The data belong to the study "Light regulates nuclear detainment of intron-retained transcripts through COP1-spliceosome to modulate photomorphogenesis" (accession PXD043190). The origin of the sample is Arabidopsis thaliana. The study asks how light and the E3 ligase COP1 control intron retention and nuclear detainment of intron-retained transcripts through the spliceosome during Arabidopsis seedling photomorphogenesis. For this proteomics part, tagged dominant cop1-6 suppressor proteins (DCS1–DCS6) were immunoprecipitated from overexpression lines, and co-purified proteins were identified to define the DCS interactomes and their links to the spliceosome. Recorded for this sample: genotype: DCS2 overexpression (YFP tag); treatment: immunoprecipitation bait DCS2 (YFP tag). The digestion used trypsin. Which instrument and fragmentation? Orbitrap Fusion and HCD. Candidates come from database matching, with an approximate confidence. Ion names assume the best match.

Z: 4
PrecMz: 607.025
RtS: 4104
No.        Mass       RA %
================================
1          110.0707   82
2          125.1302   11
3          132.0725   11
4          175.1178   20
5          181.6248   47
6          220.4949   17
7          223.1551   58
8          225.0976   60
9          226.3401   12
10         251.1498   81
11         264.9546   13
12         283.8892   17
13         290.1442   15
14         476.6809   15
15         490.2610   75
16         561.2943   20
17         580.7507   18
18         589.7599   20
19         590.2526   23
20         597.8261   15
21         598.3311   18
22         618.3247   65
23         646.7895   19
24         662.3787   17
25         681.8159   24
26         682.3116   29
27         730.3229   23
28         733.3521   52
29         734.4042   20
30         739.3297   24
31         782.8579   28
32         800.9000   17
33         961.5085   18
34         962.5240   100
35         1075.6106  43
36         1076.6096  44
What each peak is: 175.1178 y1 | 290.1442 y2 | 490.2610 y4 | 561.2943 y5 | 618.3247 y6 | 733.3521 y7 | 225.0976 b2 | 589.7599 b10^2 | 681.8159 b12^2 | 739.3297 b13^2 | 782.8579 b14^2 | 580.7507 b10-18^2 | 730.3229 b13-18^2 | 110.0707 immonium H | 682.3116 b12^2 iso1
Sequence: HSPAWFEAHDLADSQDGASIDR (99%)
PTMs: none | Molecular formula: C104H149N31O37 | Backbone bonds with an ion: 11 of 21 | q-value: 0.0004 | Precursor neutral mass: 2424.071 Da | Termini: one end was not made by the enzyme | Order not fixed by the main ion series: H1-S2, P3-D10, L11-A12, S19-I20